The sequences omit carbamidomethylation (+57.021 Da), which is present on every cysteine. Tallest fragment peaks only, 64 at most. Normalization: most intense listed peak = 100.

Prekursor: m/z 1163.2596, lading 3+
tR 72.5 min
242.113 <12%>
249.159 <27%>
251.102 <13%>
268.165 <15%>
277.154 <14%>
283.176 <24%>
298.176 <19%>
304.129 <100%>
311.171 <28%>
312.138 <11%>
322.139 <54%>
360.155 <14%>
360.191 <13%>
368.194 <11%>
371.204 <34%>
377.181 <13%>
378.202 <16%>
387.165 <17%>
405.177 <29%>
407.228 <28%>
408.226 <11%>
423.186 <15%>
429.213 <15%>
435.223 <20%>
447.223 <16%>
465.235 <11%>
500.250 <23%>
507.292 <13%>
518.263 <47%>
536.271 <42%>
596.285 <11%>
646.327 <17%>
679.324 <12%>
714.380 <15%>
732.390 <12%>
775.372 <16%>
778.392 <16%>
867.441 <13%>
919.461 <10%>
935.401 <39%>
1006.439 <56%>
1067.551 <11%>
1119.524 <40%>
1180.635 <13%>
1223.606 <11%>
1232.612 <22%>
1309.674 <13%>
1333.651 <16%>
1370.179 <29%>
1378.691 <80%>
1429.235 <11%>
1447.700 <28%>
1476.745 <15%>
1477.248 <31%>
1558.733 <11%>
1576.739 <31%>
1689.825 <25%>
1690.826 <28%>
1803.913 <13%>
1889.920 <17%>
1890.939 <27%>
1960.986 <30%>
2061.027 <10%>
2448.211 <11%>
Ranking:
1) ASYITPVPGGVGPMTVASLIENTLLACEQFHSK - 0.99
Formula: C155H247N39O48S2
Error: +1.2 ppm
Share of listed intensity explained: 78%
Backbone bonds with an ion: 18 of 32
Protein's organism: Aliivibrio salmonicida
Observed mass: 3486.757 Da
Identified fragments: y3 at 371.20, y5 at 646.33, y6 at 775.37, y7 at 935.40, y8 at 1006.44, y9 at 1119.52, y10 at 1232.61, y11 at 1333.65, y12 at 1447.70, y13 at 1576.74, y14 at 1689.83, y16 at 1889.92, y17 at 1960.99, y22(2+) at 1223.61, y26(2+) at 1378.69, y28(2+) at 1476.75, b3 at 322.14, b4 at 435.22, b5 at 536.27, b7 at 732.39, y13-H2O at 1558.73, y26-NH3(2+) at 1370.18, b3-H2O at 304.13, b7-H2O at 714.38, a4 at 407.23, internal-YI-CO at 249.16, internal-SY at 251.10, internal-YI at 277.15, internal-TPV at 298.18, internal-VPGG at 311.17, internal-YIT-H2O at 360.19, internal-PGGVG at 368.19, internal-YIT at 378.20, internal-EQF-H2O at 387.17, internal-EQF at 405.18, internal-PVPGG at 408.23, internal-PMTV at 429.21, internal-SYIT at 465.24, internal-PMTVA at 500.25, internal-PVPGGV at 507.29, y28(2+) M+1 at 1477.25, y14 M+1 at 1690.83, y16 M+1 at 1890.94

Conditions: Origin (species): Aliivibrio salmonicida LFI1238. Sample details: strain: LFI1238; medium: minimal medium with 1% beta-chitin as sole carbon source; time: mid-exponential phase. Proteolysis was carried out with trypsin. Setup: Q Exactive, HCD.